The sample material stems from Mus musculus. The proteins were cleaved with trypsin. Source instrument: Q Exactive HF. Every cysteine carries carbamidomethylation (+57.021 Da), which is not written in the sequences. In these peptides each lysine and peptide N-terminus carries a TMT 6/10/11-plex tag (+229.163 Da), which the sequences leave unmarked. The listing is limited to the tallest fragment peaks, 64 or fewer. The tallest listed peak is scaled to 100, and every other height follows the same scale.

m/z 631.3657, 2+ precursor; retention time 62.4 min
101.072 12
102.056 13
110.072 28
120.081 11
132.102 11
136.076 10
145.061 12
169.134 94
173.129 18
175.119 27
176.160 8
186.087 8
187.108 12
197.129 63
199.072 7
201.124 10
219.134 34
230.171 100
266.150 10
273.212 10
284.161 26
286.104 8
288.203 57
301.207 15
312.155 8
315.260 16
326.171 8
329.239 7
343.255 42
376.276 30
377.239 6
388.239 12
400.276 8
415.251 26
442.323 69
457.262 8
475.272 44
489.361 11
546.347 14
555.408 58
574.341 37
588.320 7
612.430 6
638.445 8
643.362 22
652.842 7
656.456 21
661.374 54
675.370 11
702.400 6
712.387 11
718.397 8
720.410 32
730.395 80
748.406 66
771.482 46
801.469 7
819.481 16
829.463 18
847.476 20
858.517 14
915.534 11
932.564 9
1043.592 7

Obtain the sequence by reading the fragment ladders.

The precursor at m/z 631.3657 with charge 2+ has a neutral mass of 1260.717 Da.

The y ladder begins at 19.018 (water plus a proton) and is read from the C-terminus:
y1 132.102: +113.084 = L/I
y2 219.134: +87.032 = S
y4 415.251: +196.117 = perhaps P + V (order unknown)
Last y ion to whole peptide (MH+): 846.47 = residues left unassigned

b series, N-terminal residue first, counted from a proton (1.007):
b1 301.207: +300.200 = A with the terminal +229.16
b2 388.239: +87.032 = S
b3 475.272: +87.033 = S
b4 574.341: +99.069 = V
b5 661.374: +87.033 = S
b6 748.406: +87.032 = S
b7 847.476: +99.070 = V
b9 1043.592: +196.116 = perhaps P + V (order unknown)
What remains between the final b ion and the whole peptide (MH+, less water)? 200.12 = perhaps L/I + S, or T + V (order unknown)

Result: ASSVSSV(196.116 Da)SL, incomplete where a mass is shown. L stands for leucine or isoleucine, which have the same mass.

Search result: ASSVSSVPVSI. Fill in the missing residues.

196.116 = PV (calculated 196.121)
Calculated mass 1260.713 Da; observed 1260.717 Da.

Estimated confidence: secure
Identified fragments:
132.10 → y1
201.12 → y2-H2O
219.13 → y2
230.17 → whole tag
266.15 → internal SVP-H2O
273.21 → a1
284.16 → internal SVP
301.21 → b1
388.24 → b2
415.25 → y4
457.26 → b3-H2O
475.27 → b3
546.35 → a4
574.34 → b4
643.36 → b5-H2O
661.37 → b5
720.41 → a6
730.40 → b6-H2O
748.41 → b6
819.48 → a7
829.46 → b7-H2O
847.48 → b7
1043.59 → b9